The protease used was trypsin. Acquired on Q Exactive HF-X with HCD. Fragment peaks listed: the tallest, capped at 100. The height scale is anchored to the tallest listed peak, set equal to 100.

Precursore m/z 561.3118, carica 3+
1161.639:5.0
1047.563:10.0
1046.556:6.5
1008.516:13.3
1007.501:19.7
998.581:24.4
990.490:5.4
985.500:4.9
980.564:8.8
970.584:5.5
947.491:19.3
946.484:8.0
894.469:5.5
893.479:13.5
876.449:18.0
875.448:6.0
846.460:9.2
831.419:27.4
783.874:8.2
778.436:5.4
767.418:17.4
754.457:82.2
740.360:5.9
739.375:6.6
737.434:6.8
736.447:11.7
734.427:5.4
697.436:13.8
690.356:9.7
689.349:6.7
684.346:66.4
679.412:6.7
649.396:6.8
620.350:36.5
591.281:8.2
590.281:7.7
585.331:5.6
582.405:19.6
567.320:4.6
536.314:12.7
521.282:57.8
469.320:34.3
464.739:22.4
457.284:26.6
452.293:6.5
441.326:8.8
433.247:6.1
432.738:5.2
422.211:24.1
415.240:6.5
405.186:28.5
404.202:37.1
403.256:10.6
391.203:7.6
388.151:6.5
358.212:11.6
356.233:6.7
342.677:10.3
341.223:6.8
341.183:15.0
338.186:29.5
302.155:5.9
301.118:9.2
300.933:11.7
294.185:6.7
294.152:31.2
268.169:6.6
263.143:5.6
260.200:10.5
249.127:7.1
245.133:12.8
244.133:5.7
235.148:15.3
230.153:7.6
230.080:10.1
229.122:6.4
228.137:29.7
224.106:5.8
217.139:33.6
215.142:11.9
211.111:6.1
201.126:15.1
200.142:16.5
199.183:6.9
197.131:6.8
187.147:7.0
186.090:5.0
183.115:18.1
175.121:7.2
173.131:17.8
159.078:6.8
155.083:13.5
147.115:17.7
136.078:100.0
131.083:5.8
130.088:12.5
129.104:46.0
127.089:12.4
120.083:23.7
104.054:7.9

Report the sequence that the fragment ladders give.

Given a precursor m/z of 561.3118 and a charge of 3+, the neutral mass equals 1680.914 Da.

With water plus a proton (19.018) as the starting point, the y ladder from the C-terminus reads:
y1 147.115: +128.097 = K
y2 294.152: +147.037 = M(+15.99)
y3 422.211: +128.059 = Q
y4 521.282: +99.071 = V
y5 684.346: +163.064 = Y
y6 831.419: +147.073 = F
y8 985.500: +154.081 = maybe G + P; order not shown
MH+ minus the last y ion: 696.42 = a stretch of undetermined residues

Beginning at a proton (1.007), read the b ions from the N-terminus:
b? 356.233: +355.226 = a stretch of undetermined residues
b? 469.320: +113.087 = L/I
b? 582.405: +113.085 = L/I
b? 697.436: +115.031 = D
b? 754.457: +57.021 = G
b? 998.581: +244.124 = maybe F + P, or L/I + M; order not shown
b? 1161.639: +163.058 = Y

From b 754.457, y 831.419 and the neutral mass: 97.05 = P

So far the sequence reads [355.226 Da]LLDGPFYVQM[Oxidation]K, with masses in place of the unread parts. L = Leu or Ile.

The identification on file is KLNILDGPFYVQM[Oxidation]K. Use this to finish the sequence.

Gap 355.226 -> KLN (355.222)
Peptide mass: 1680.891 Da (calculated).

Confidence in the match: very high
Peak assignments: 147.115 is y1 +K; 294.152 is y2 +M[Oxidation]; 422.211 is y3 +Q; 521.282 is y4 +V; 684.346 is y5 +Y; 342.677 is y5(2+); 831.419 is y6 +F; 464.739 is y7(2+) +P; 985.500 is y8 +G; 356.233 is b3 +KLN; 469.320 is b4 +I; 582.405 is b5 +L; 697.436 is b6 +D; 754.457 is b7 +G; 998.581 is b9 +PF; 1161.639 is b10 +Y; 129.104 is y1-H2O; 130.088 is y1-NH3; 230.153 is y2-CH4SO; 358.212 is y3-CH4SO; 404.202 is y3-H2O; 405.186 is y3-NH3; 457.284 is y4-CH4SO; 620.350 is y5-CH4SO; 767.418 is y6-CH4SO; 432.738 is y7-CH4SO(2+); 452.293 is b4-NH3; 736.447 is b7-H2O; 737.434 is b7-NH3; 980.564 is b9-H2O; 441.326 is a4; 970.584 is a9; 127.089 is int. GP-CO; 155.083 is int. GP; 200.142 is int. LN-CO; 201.126 is int. LD-CO; 217.139 is int. PF-CO; 228.137 is int. LN; 229.122 is int. LD; 235.148 is int. YV-CO; 245.133 is int. PF; 263.143 is int. YV; 302.155 is int. GPF; 341.223 is int. LNI; 391.203 is int. YVQ; 104.054 is imm M; 120.083 is imm F; 136.078 is imm Y